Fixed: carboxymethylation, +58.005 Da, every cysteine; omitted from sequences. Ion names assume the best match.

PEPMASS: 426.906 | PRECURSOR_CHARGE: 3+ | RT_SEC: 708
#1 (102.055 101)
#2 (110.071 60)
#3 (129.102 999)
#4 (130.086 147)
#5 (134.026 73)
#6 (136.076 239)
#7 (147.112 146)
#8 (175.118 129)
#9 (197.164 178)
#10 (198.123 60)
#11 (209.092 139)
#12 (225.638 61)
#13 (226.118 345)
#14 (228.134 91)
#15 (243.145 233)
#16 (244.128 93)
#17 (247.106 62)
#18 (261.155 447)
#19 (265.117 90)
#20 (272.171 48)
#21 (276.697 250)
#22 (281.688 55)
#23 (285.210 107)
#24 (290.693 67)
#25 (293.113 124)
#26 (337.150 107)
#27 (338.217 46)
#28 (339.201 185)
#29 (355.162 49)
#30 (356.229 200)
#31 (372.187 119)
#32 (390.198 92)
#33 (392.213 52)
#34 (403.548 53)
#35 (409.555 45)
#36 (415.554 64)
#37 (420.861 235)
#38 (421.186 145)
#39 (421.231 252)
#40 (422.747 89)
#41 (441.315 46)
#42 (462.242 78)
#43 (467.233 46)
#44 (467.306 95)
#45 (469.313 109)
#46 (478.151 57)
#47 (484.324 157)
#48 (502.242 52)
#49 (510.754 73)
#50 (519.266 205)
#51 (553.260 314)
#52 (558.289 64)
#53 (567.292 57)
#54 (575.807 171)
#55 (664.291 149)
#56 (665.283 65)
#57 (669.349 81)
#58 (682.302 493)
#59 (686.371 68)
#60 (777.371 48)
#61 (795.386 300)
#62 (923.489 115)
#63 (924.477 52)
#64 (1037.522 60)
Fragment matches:
102.06  imm(E)
129.10  y1-H2O
130.09  y1-NH3
136.08  imm(Y)
147.11  y1
228.13  int(IN)
243.15  y2-H2O
244.13  y2-NH3
261.16  y2
265.12  int(EY-CO)
290.69  b5-NH3^2
293.11  int(EY)
338.22  b3-H2O
339.20  b3-NH3
356.23  b3
372.19  y3-H2O
390.20  y3
421.23  precursor-NH3^3
462.24  y7^2
469.31  int(INKI)
484.32  b4
510.75  y8-NH3^2
519.27  y8^2
553.26  y4
558.29  b9-NH3^2
567.29  y9-NH3^2
575.81  y9^2
664.29  y5-H2O
682.30  y5
777.37  y6-H2O
795.39  y6
923.49  y7
1037.52  y8
Best candidate: KINKIEYENK - 99%
Mods: none | Formula: C57H95N15O18 | Theoretical neutral mass: 1277.6980 Da | Cleavages seen: 9 of 9 | Organism: Homo sapiens | Residues whose order the peaks leave open: none

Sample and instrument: Source species: Homo sapiens. The sample: material: sperm; extract: acid-extracted protamines, gel bands of protamine 1 and 2. The digesting enzyme was trypsin. Instrument used: Orbitrap Fusion Lumos.